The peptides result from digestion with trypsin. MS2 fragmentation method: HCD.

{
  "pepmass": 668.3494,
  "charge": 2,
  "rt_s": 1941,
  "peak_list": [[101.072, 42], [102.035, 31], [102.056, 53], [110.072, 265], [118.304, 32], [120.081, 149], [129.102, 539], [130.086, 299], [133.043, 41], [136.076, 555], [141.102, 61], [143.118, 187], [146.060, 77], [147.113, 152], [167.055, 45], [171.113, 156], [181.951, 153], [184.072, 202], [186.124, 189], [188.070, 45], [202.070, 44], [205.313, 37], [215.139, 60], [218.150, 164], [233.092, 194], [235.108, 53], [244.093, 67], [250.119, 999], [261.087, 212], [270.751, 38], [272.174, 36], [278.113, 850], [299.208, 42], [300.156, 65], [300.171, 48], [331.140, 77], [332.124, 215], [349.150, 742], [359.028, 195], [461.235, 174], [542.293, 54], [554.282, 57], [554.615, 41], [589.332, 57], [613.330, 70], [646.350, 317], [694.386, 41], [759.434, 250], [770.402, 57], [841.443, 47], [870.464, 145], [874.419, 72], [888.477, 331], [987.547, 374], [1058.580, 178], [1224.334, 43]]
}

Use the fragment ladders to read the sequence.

From precursor m/z 668.3494 and charge 2+, the neutral mass comes to 1334.684 Da.

Reading from the C-terminal end, the y series starts at water plus a proton (19.018):
y1 147.113: +128.095 = K
y2 218.150: +71.037 = A
y4 461.235: +243.085 = possibly D + Q, or E + N, or G + W
y5 589.332: +128.097 = K
y6 646.350: +57.018 = G
y7 759.434: +113.084 = L/I
y8 888.477: +129.043 = E
y9 987.547: +99.070 = V
y10 1058.580: +71.033 = A
From the end of the y ladder to the whole peptide (MH+): 277.11 = possibly N + Y

b ladder (N-terminus first), start = proton (1.007):
b2 278.113: +277.106 = possibly N + Y
b3 349.150: +71.037 = A

Putting the steps together: [gap 277.106]AVELGK[gap 243.085]AK. This is not a full sequence. Leu and Ile weigh the same, so both are written L.

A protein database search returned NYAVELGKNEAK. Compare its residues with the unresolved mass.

- NY: calculated 277.106, observed 277.106
- NE: calculated 243.086, observed 243.085
Calculated mass 1334.683 Da; observed 1334.684 Da.

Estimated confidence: 0.99
Labelled peaks: 250.12 is a2 | 278.11 is b2 | 349.15 is b3 | 136.08 is immonium Y | 129.10 is y1-H2O | 987.55 is y9 | 888.48 is y8 | 646.35 is y6 | 130.09 is y1-NH3 | 759.43 is y7 | 332.12 is b3-NH3 | 261.09 is b2-NH3 | 186.12 is int(GK) | 143.12 is int(AV-CO) | 1058.58 is y10 | 461.24 is y4 | 218.15 is y2 | 171.11 is int(AV) | 147.11 is y1 | 870.46 is y8-H2O | 331.14 is b3-H2O | 244.09 is int(NE) | 300.16 is int(AVE) | 589.33 is y5 | 235.11 is int(YA) | 102.06 is immonium E | 299.21 is int(LGK)